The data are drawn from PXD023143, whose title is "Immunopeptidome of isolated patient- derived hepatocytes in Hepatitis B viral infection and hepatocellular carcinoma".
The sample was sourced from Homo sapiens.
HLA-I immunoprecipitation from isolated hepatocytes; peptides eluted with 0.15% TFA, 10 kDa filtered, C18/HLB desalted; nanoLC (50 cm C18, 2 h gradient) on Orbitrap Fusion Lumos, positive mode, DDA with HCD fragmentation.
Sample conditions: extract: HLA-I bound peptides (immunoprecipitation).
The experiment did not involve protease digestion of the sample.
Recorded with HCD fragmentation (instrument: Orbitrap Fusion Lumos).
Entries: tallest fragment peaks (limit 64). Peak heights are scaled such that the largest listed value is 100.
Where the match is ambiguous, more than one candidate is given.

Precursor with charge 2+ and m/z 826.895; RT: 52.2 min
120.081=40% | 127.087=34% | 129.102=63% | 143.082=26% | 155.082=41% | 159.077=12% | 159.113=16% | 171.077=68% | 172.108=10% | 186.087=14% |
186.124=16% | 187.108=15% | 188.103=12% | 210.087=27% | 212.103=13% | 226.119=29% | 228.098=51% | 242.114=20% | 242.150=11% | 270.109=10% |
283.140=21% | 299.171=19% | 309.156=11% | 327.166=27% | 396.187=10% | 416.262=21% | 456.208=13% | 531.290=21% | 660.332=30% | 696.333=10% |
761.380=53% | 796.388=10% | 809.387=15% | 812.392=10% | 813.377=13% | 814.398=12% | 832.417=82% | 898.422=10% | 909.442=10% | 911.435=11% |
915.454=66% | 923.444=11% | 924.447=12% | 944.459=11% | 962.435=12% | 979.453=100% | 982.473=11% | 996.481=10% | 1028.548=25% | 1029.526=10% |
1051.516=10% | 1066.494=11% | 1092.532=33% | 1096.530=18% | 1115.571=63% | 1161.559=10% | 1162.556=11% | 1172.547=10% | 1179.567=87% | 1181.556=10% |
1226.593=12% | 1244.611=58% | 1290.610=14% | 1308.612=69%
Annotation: y3 = 416.262; y4 = 531.290; y5 = 660.332; y6 = 761.380; y7 = 832.417; y8 = 979.453; y9 = 1092.532; y10 = 1179.567; y11 = 1308.612; b2 = 159.077; y2-H2O = 242.150; y8-CH4SO = 915.454; y8-NH3 = 962.435; y10-CH4SO = 1115.571; y10-H2O = 1161.559; y11-CH4SO = 1244.611; y11-H2O = 1290.610; b3-H2O = 228.098; b4-H2O = 327.166; b5-H2O = 456.208; int SV-CO = 159.113; int SV = 187.108; y10-H2O 13C = 1162.556
Best match: GTSVESIM[+15.9949]ATEDRQL
Match probability: 99%
Modified residues: oxidation on M8 | Elemental formula: C66H113N19O28S | Share of listed intensity explained: 54% | Bond coverage: 10 of 14 | Measured neutral mass: 1651.775 Da | Residues whose order the peaks leave open: G1-T2, S3-V4, R13-L15